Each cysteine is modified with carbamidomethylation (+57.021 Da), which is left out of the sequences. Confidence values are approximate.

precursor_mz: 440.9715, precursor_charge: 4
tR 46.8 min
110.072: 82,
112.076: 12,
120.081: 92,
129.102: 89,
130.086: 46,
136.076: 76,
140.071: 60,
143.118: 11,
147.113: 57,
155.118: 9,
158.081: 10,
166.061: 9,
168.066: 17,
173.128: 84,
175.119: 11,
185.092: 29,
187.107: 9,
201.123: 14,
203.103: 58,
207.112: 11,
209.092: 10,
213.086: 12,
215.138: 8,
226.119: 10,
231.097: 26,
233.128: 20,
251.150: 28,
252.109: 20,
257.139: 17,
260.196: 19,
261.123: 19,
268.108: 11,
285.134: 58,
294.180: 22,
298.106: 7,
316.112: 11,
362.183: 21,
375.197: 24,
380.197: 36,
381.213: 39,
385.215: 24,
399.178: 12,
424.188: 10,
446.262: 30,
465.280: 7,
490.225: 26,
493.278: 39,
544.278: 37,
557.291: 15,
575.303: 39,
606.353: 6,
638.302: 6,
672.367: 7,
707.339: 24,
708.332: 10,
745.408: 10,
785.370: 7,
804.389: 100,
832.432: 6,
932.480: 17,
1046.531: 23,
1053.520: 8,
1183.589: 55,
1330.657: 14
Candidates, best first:
* TETVFHNKPYYSFK (confidence 99%)
Modified residues: none
Protein match: Carboxylic ester hydrolase (LOC409173, A0A7M7R6Q8)
Protein positions: 36-49
Protein's organism: Apis mellifera
Observed mass: 1759.857 Da
Marked peaks:
| m/z | ion |
|---|---|
| 147.113 | y1 |
| 294.180 | y2 |
| 381.213 | y3 |
| 544.278 | y4 |
| 707.339 | y5 |
| 804.389 | y6 |
| 932.480 | y7 |
| 1046.531 | y8 |
| 1183.589 | y9 |
| 1330.657 | y10 |
| 231.097 | b2 |
| 129.102 | y1-H2O |
| 130.086 | y1-NH3 |
| 213.086 | b2-H2O |
| 203.103 | a2 |
| 173.128 | internal-TV-CO |
| 201.123 | internal-TV |
| 233.128 | internal-PY-CO |
| 252.109 | internal-HN |
| 257.139 | internal-FH-CO |
| 261.123 | internal-PY |
| 285.134 | internal-FH |
| 399.178 | internal-FHN |
| 424.188 | internal-PYY |
| 110.072 | H immonium |
| 120.081 | F immonium |
| 136.076 | Y immonium |

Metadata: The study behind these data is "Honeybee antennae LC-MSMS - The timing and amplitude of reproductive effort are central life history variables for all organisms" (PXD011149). Taxonomy: Apis mellifera. The study asks why honey bees selected for royal jelly production raise far more queens, focusing on sensory differences in nurse bees. Antennal proteomes of nurse bees from unselected Italian bees and royal jelly bees (3 colonies each) were compared by label-free quantification. The enzyme used for digestion was trypsin. Spectrometer: Q Exactive.